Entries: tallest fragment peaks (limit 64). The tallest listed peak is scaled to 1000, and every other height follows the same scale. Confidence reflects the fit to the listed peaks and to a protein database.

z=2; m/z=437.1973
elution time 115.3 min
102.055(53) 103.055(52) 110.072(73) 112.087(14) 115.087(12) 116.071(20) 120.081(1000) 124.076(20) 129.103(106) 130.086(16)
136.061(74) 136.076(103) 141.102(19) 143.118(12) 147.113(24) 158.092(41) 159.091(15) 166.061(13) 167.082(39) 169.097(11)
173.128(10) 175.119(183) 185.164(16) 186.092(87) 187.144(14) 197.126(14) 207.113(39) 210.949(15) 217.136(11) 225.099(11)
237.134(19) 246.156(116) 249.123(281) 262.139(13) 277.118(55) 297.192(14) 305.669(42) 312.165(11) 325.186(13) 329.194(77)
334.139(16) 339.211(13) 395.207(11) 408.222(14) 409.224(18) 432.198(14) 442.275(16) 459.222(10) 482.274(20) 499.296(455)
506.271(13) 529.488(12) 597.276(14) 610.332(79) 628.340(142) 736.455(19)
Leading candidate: FEGLT(+79.97)AR
Match confidence: 0.99
Mods: phosphorylation on T5
Molecular formula: C35H57N10O14P
Theoretical neutral mass: 872.3793 Da
Matched intensity: 68%
Bonds covered: 4 of 6
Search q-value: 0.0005
From protein: Serine/threonine-protein kinase 38 (STK38, Q15208)
Neutral mass: 872.380 Da
Residues the ladder does not order: F1-E2, L4-T5
Peak identities:
102.055(53) [Imm-E] 103.055(52) [none] 110.072(73) [none] 112.087(14) [Imm-R-NH3] 115.087(12) [none] 116.071(20) [none] 120.081(1000) [Imm-F] 124.076(20) [none] 129.103(106) [none] 130.086(16) [none]
136.061(74) [none] 136.076(103) [none] 141.102(19) [none] 143.118(12) [none] 147.113(24) [none] 158.092(41) [y1-NH3] 159.091(15) [none] 166.061(13) [none] 167.082(39) [none] 169.097(11) [none]
173.128(10) [none] 175.119(183) [y1] 185.164(16) [none] 186.092(87) [none] 187.144(14) [none] 197.126(14) [none] 207.113(39) [none] 210.949(15) [none] 217.136(11) [none] 225.099(11) [none]
237.134(19) [none] 246.156(116) [y2] 249.123(281) [a2] 262.139(13) [none] 277.118(55) [b2] 297.192(14) [none] 305.669(42) [none] 312.165(11) [none] 325.186(13) [none] 329.194(77) [y3-H3PO4]
334.139(16) [b3] 339.211(13) [none] 395.207(11) [none] 408.222(14) [none] 409.224(18) [none] 432.198(14) [none] 442.275(16) [y4-H3PO4] 459.222(10) [none] 482.274(20) [none] 499.296(455) [y5-H3PO4]
506.271(13) [none] 529.488(12) [none] 597.276(14) [y5] 610.332(79) [none] 628.340(142) [y6-H3PO4] 736.455(19) [none]

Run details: Taxonomy: Homo sapiens. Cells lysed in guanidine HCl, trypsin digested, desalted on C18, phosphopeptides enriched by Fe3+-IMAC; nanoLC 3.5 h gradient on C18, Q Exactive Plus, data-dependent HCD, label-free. Experimental condition: health: multiple myeloma; strain: AMO-1; extract: phosphopeptide enrichment (Fe3+-IMAC). The proteins underwent trypsin digestion. The instrument was Q Exactive Plus, and the fragmentation method was HCD.